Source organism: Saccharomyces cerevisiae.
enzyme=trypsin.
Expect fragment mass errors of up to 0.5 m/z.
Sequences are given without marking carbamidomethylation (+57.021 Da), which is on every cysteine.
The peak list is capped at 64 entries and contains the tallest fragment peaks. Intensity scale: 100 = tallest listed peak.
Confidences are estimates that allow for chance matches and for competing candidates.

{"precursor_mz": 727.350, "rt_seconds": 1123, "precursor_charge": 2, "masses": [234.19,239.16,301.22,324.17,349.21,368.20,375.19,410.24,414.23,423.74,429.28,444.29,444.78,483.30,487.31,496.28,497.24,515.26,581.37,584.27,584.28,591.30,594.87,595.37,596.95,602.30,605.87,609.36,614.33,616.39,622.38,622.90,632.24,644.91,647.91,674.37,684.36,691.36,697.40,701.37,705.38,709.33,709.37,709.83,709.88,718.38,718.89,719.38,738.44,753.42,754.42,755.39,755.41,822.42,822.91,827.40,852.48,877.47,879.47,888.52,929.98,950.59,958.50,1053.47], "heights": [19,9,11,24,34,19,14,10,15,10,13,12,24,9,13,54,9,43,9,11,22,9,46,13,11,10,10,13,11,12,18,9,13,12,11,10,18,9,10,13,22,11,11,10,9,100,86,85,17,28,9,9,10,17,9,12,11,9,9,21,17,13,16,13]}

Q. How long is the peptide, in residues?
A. Number of residues: 13.

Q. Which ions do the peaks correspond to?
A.
- y2, 234.19
- y3, 349.21
- y4, 496.28
- y5, 609.36
- y7, 753.42
- y8, 852.48
- b2, 239.16
- b3, 368.20
- b4, 515.26
- b5, 602.30
- b6, 701.37
- b9, 958.50
- y5-H2O, 591.30
- b5-H2O, 584.28
- b8-H2O, 827.40
- a4, 487.31
- precursor-H2O 2+, 718.38
- y7 M+1, 754.42

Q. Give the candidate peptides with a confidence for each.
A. HTEFSVGSLFDSK
Confidence: 0.99

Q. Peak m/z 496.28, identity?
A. The annotation at m/z 496.28 is y4, which stands for the last 4 residues (FDSK), charge 1+.

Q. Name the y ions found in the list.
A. y2, y3, y4, y5, y7 and y8.